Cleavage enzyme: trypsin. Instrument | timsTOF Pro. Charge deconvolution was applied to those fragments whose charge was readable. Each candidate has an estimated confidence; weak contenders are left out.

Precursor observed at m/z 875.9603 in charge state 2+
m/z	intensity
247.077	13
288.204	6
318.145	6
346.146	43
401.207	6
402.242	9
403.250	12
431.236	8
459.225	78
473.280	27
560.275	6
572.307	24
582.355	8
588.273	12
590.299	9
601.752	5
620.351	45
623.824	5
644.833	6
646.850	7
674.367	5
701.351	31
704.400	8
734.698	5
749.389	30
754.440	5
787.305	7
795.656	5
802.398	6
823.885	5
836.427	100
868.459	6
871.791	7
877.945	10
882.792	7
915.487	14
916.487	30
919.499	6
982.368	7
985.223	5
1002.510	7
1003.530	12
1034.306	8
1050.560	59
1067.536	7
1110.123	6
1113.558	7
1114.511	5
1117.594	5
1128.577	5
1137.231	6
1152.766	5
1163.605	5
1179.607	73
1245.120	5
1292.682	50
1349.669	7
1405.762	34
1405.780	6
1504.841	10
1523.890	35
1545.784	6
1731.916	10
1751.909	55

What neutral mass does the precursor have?
By the relation M = (m/z − 1.00728) × 2, M is 1749.906 Da.

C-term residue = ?
Arginine (R).

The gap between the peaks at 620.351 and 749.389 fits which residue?
The separation is 129.038, consistent with glutamate (E) at residue mass 129.043.

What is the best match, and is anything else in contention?
DMVILEK[+86.0368]SEFANLR 0.90

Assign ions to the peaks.
y2	288.20
y3	402.24
y4	473.28
y5	620.35
y6	749.39
y7	836.43
y8	1050.56
y9	1179.61
y9^2	590.30
y10	1292.68
y10^2	646.85
y11	1405.76
y12	1504.84
b2	247.08
b3	346.15
b4	459.23
b5	572.31
b6	701.35
b7	915.49
b8	1002.51
b11	1349.67
b9-18	1113.56
a3	318.15

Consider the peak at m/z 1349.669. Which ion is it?
Peak m/z 1349.669 -> b11: the first 11 residues (DMVILEKSEFA), charge 1+.